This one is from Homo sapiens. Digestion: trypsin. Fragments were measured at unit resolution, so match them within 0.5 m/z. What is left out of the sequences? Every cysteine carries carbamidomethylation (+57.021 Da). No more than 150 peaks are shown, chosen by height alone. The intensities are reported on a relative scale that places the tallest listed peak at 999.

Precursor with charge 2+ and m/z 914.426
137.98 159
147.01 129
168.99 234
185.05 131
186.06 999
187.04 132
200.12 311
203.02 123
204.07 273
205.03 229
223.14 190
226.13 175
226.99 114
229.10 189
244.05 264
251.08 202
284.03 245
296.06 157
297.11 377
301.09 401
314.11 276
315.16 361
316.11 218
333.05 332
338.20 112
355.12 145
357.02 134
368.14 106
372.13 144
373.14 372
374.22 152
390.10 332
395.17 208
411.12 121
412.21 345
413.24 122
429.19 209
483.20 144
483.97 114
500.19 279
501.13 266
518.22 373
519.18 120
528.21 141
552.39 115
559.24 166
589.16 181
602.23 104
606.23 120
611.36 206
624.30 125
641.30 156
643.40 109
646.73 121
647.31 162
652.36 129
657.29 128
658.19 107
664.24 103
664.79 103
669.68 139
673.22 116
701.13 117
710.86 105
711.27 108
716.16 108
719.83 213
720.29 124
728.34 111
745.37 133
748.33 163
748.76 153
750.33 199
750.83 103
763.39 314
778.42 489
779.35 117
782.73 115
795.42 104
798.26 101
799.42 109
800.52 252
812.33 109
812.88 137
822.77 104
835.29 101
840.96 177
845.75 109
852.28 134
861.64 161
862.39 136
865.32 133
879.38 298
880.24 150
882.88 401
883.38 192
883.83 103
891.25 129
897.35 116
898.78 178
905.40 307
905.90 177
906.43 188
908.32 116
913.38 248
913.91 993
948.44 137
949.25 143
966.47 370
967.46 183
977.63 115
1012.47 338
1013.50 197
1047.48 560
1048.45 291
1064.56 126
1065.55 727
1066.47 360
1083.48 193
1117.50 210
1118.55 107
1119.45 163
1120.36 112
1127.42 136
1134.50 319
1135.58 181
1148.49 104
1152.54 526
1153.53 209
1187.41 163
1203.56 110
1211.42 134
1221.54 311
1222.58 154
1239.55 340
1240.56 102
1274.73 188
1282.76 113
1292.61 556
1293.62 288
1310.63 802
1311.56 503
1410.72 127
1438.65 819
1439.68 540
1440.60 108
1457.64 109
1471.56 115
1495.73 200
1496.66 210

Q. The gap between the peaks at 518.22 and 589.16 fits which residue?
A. Delta = 70.94; match: alanine (A) (residue mass 71.04).

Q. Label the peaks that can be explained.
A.
| m/z | ion |
|---|---|
| 205.03 | y2 |
| 229.10 | b2 |
| 315.16 | y3-H2O |
| 333.05 | y3 |
| 372.13 | y4-H2O |
| 390.10 | y4 |
| 500.19 | a5 or y5-H2O |
| 518.22 | y5 |
| 519.18 | y5 M+1 |
| 528.21 | b5 |
| 589.16 | y6 |
| 624.30 | b6-NH3 |
| 641.30 | b6 |
| 763.39 | y8 |
| 778.42 | b7 |
| 779.35 | b7 M+1 |
| 800.52 | y16^2+ |
| 862.39 | y9 or b8-NH3 |
| 879.38 | b8 |
| 880.24 | b8 M+1 |
| 905.40 | p-H2O^2+ |
| 948.44 | b9-H2O |
| 966.47 | b9 |
| 967.46 | b9 M+1 |
| 1047.48 | b10-H2O |
| 1065.55 | b10 |
| 1066.47 | b10 M+1 |
| 1134.50 | b11-H2O |
| 1135.58 | b11-H2O M+1 |
| 1152.54 | b11 |
| 1153.53 | b11 M+1 |
| 1221.54 | b12-H2O |
| 1239.55 | b12 |
| 1240.56 | b12 M+1 |
| 1292.61 | b13-H2O |
| 1310.63 | b13 |
| 1311.56 | b13 M+1 |
| 1438.65 | b14 |
| 1439.68 | b14 M+1 |
| 1495.73 | b15 |
| 1496.66 | b15 M+1 |

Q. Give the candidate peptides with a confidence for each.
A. LDQGNLHTSVSSAQGQDA, 0.99

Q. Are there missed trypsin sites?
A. No.

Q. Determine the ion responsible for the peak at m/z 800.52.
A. Identity of m/z 800.52: y16^2+ - the last 16 residues (QGNLHTSVSSAQGQDA), charge 2+.